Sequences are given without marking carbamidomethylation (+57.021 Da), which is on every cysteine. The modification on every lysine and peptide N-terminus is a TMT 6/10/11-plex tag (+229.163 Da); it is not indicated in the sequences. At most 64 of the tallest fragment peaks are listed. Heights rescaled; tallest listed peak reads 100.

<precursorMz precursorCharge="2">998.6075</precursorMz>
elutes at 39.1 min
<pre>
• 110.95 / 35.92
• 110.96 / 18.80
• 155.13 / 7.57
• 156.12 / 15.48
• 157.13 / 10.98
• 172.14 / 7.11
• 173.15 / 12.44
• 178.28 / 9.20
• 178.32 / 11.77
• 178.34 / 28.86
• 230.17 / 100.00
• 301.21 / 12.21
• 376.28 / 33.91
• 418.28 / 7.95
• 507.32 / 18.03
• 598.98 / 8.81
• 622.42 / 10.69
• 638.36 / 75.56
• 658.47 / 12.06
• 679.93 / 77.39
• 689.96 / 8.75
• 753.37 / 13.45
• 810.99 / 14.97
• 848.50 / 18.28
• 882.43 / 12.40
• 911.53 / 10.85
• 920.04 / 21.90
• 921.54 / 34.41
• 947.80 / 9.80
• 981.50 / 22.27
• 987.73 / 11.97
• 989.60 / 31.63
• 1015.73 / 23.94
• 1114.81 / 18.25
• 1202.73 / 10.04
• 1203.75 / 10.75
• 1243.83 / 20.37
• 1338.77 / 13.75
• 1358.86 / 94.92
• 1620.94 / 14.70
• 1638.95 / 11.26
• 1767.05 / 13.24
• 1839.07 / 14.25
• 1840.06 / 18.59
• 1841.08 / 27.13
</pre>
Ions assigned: 230.17 whole tag, 301.21 b1, 376.28 y1, 507.32 y2, 622.42 b5(2+), 638.36 y3, 658.47 b2, 679.93 b6(2+), 753.37 y4, 848.50 y8(2+), 882.43 y5, 981.50 y6, 987.73 a3, 989.60 parent-H2O(2+), 1015.73 b3, 1114.81 b4, 1243.83 b5, 1338.77 y7, 1358.86 b6, 1620.94 b8
Proposed peptides:
* AKKVEDMMK: firm
Matched intensity: 63% | Bonds covered: 8 of 8 | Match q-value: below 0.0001 | Protein match: Elongation factor 2 (EEF2, P13639) | Neutral mass: 1995.200 Da

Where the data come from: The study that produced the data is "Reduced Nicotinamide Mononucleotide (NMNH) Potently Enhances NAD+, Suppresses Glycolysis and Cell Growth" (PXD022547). The biological source of the sample is Homo sapiens. Sample details: material: cultured cells. The peptides come from proteins digested with trypsin. Fragmentation was carried out by HCD, with Orbitrap Fusion Lumos as the instrument.